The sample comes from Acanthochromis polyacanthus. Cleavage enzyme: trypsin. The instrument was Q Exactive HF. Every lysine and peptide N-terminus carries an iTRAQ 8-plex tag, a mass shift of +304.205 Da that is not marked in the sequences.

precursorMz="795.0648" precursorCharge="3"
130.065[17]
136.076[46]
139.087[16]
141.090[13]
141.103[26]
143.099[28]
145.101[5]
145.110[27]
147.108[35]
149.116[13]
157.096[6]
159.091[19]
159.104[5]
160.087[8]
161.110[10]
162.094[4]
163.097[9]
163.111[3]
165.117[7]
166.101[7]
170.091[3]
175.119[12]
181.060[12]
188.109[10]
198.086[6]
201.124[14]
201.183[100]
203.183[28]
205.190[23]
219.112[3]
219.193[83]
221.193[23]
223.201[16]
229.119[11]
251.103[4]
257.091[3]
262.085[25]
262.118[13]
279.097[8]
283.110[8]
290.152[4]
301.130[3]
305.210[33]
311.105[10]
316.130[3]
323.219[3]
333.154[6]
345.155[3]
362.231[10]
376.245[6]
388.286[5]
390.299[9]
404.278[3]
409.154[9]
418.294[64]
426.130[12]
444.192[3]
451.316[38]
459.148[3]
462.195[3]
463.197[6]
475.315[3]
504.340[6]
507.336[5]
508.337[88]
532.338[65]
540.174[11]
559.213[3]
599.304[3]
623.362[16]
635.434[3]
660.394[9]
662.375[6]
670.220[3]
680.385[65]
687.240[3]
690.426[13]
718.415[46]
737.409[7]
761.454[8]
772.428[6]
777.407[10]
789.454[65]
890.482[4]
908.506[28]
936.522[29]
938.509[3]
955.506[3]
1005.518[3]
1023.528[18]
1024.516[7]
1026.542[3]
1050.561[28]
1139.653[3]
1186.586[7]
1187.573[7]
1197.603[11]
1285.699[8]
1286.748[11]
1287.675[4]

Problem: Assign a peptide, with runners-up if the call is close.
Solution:
- LNWAFNM[Oxidation]YDLDGDGK | confident, 99%

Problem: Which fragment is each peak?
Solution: 451.316: y1 | 508.337: y2 | 623.362: y3 | 680.385: y4 | 1023.528: y7 | 1186.586: y8 | 418.294: b1 | 532.338: b2 | 718.415: b3 | 789.454: b4 | 936.522: b5 | 1050.561: b6 | 1197.603: b7 | 662.375: y4-H2O | 777.407: y5-H2O | 890.482: y6-H2O | 1005.518: y7-H2O | 772.428: b4-NH3 | 390.299: a1 | 504.340: a2 | 690.426: a3 | 761.454: a4 | 201.124: int(DL-CO) | 219.112: int(AF) | 229.119: int(DL) | 251.103: int(YD-CO) | 262.085: int(NM[Oxidation]) | 262.118: int(FN) | 279.097: int(YD) | 283.110: int(M[Oxidation]Y-CO) | 301.130: int(NW) | 311.105: int(M[Oxidation]Y) | 333.154: int(AFN) | 409.154: int(FNM[Oxidation]) | 426.130: int(M[Oxidation]YD) | 540.174: int(NM[Oxidation]YD) | 136.076: Imm-Y | 159.091: Imm-W | 305.210: intact tag

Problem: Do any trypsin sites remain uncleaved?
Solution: None.

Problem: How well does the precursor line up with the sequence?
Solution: The mass error is -2.1 ppm, as the calculated m/z is 795.0665.